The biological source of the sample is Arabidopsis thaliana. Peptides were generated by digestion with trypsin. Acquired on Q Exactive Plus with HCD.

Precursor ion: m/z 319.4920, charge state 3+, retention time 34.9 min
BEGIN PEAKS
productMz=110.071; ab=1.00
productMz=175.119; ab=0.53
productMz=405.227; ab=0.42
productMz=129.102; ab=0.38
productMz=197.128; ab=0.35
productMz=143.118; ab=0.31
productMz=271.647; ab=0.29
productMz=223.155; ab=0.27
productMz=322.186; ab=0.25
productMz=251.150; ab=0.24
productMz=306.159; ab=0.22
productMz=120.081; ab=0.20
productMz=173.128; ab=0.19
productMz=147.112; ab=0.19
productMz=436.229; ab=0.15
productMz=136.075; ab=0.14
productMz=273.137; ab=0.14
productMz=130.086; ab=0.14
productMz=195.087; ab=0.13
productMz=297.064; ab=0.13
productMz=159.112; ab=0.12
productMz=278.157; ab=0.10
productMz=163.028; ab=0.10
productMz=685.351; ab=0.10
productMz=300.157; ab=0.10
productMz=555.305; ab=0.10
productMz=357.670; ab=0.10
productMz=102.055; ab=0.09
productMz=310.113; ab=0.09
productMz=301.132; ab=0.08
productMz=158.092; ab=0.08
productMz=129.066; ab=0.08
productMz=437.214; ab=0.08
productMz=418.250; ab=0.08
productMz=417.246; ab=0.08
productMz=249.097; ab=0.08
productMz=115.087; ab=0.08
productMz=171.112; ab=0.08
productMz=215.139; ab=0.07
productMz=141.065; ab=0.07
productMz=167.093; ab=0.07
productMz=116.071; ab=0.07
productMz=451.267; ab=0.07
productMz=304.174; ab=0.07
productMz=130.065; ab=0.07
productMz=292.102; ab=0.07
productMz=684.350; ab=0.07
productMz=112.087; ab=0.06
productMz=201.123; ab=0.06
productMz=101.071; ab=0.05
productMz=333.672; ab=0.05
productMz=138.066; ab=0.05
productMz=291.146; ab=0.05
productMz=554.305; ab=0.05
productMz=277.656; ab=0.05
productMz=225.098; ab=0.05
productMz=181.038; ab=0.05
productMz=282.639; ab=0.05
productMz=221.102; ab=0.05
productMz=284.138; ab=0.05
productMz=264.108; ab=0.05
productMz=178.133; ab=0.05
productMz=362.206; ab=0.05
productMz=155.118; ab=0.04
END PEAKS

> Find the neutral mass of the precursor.
955.454 Da, obtained as 3 × (m/z − 1.00728).

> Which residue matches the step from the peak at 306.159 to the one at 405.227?
Observed 99.068, residue mass 99.068, matched to valine (V).

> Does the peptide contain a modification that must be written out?
No, none.

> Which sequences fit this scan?
* ELDGHVMR	99%

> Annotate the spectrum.
175.119: y1
306.159: y2
405.227: y3
271.647: y4++
300.157: y5++
357.670: y6++
158.092: y1-NH3
102.055: a1
215.139: a2
310.113: internal-DGH
110.071: Imm-H
112.087: Imm-R-NH3